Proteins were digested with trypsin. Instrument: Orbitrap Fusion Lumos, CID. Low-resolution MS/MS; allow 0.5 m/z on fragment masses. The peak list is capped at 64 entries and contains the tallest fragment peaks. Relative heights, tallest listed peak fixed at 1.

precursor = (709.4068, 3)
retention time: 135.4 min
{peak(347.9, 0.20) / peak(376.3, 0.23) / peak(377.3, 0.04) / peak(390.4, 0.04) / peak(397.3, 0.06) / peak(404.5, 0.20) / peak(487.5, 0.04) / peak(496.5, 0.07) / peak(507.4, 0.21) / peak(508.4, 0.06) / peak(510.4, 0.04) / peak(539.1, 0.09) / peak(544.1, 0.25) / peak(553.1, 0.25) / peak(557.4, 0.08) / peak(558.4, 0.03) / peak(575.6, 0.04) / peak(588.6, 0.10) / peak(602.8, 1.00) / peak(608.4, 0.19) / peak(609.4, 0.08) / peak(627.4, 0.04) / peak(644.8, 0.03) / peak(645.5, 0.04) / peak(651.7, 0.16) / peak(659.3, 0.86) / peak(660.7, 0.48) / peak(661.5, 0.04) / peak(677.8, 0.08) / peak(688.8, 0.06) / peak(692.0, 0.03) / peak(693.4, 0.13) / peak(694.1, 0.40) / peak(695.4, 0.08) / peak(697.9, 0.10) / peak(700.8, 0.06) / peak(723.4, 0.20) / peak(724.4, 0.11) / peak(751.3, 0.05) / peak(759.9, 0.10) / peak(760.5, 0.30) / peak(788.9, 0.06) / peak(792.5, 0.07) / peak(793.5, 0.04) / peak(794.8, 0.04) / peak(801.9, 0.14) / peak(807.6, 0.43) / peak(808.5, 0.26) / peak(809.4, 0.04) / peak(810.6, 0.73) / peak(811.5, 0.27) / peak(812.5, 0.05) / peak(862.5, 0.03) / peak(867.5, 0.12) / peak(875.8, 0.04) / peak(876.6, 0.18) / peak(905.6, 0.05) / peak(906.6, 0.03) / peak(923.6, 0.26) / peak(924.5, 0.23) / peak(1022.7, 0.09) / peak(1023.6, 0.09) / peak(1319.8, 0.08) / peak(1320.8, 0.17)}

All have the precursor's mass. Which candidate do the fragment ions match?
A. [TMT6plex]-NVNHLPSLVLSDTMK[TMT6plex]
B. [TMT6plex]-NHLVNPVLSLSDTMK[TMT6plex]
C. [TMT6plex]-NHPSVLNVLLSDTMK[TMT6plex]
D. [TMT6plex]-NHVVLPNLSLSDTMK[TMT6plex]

Answer: A, [TMT6plex]-NVNHLPSLVLSDTMK[TMT6plex].

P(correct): 99%
Peak labels: y1+ = 376.3, y2+ = 507.4, y3+ = 608.4, y4+ = 723.4, y6+ = 923.6, y7+ = 1022.7, y10+ = 1319.8, y10++ = 660.7, b3+ = 557.4, b4++ = 347.9, b5+ = 807.6, b5++ = 404.5, b7++ = 496.5, b8++ = 553.1, b9++ = 602.8, b10++ = 659.3, b12++ = 759.9, b13++ = 810.6, y5-H2O+ = 792.5, y6-H2O+ = 905.6, b7-H2O++ = 487.5, b8-H2O++ = 544.1, b11-H2O++ = 693.4, y1+ M+1 = 377.3, y2+ M+1 = 508.4, b3+ M+1 = 558.4, y3+ M+1 = 609.4, y4+ M+1 = 724.4, b5+ M+1 = 808.5